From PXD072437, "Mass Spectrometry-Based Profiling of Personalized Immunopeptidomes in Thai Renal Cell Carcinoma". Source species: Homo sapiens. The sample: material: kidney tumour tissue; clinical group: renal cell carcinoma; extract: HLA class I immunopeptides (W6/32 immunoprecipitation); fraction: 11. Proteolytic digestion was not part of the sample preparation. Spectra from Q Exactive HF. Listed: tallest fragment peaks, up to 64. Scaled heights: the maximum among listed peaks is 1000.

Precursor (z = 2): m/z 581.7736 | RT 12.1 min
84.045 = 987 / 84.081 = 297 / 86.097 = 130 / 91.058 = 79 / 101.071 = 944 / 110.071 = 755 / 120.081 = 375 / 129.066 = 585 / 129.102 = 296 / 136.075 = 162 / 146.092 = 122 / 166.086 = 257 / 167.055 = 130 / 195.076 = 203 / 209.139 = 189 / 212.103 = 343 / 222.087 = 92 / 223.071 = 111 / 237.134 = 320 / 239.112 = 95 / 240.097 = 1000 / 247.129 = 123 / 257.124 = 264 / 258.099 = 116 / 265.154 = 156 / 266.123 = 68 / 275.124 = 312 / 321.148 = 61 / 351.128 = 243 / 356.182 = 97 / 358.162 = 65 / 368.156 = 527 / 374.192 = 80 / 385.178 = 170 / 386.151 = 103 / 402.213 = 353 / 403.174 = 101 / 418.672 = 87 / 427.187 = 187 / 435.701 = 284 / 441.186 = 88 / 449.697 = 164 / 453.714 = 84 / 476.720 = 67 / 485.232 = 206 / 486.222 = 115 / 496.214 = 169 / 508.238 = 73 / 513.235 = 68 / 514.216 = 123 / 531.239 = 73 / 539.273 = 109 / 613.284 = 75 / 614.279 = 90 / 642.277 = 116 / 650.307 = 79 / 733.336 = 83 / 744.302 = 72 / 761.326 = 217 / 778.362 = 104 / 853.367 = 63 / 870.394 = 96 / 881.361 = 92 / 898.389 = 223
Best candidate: [-17.0265]-QQQQQHHVF 99%
Theoretical neutral mass: 1161.5316 Da
Matched intensity: 68%
Bond coverage: 7 of 8
Protein: Protein transport protein Sec31A (SEC31A, O94979)
Position in protein: 420-428
Taxon: Homo sapiens
Precursor neutral mass: 1161.533 Da
Marked peaks:
a1: 84.045
imm. Q: 101.071
imm. H: 110.071
imm. F: 120.081
y1: 166.086
internal HV-CO: 209.139
a2: 212.103
b2-H2O: 222.087
b2-NH3: 223.071
internal HV: 237.134
b2: 240.097
internal HH-CO: 247.129
internal QQ: 257.124
y2: 265.154
internal QH: 266.123
internal HH: 275.124
b3-NH3: 351.128
b3: 368.156
internal HHV: 374.192
y3: 402.213
b7-NH3^2: 441.186
b7^2: 449.697
y7-NH3^2: 453.714
b4: 496.214
internal QQHH: 531.239
y4: 539.273
y5-NH3: 650.307
a6: 733.336
b6-NH3: 744.302
b6: 761.326
y6-NH3: 778.362
a7: 870.394
b7-NH3: 881.361
b7: 898.389